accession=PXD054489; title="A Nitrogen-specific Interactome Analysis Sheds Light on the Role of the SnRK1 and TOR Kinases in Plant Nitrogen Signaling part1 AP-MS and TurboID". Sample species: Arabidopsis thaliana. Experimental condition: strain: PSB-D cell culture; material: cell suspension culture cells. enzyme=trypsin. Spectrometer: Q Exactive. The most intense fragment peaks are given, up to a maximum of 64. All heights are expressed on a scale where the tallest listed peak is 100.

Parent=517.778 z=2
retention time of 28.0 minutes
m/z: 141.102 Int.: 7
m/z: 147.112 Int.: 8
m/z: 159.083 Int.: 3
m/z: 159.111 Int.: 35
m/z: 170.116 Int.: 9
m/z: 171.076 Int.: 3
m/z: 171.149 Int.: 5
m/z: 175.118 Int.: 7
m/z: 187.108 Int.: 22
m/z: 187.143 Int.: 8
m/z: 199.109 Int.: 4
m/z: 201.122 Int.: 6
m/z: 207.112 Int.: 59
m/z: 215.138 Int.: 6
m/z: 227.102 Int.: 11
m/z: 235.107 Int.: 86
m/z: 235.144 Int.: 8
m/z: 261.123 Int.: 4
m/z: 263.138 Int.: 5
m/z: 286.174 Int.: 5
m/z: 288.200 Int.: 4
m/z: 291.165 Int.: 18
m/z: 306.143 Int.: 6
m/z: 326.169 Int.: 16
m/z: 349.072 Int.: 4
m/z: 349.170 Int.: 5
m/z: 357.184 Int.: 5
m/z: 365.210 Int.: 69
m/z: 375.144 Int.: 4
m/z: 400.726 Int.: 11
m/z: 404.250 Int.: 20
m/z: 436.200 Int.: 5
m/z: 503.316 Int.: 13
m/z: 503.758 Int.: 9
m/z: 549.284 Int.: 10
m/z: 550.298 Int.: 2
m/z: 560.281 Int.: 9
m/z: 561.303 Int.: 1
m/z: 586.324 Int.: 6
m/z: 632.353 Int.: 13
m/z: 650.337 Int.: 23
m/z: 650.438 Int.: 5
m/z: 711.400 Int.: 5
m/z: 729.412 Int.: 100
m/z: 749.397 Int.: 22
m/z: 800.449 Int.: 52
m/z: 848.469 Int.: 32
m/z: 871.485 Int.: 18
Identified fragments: y1 = 147.11, y2-NH3 = 187.11, PE-CO internal = 199.11, IS internal = 201.12, a2 = 207.11, PE internal = 227.10, b2 = 235.11, y3 = 291.17, b3 = 306.14, PEV internal = 326.17, y7^2+ = 365.21, y8^2+ = 400.73, y4 = 404.25, y5 = 503.32, y6 = 632.35, y7-H2O = 711.40, y7 = 729.41, y8 = 800.45, y9 = 871.49
Best candidate: YAAPEVISGK
ID confidence: 99%
Modifications: none; Elemental formula: C47H75N11O15; Share of listed intensity explained: 68%; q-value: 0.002; Residues whose order the peaks leave open: S8-G9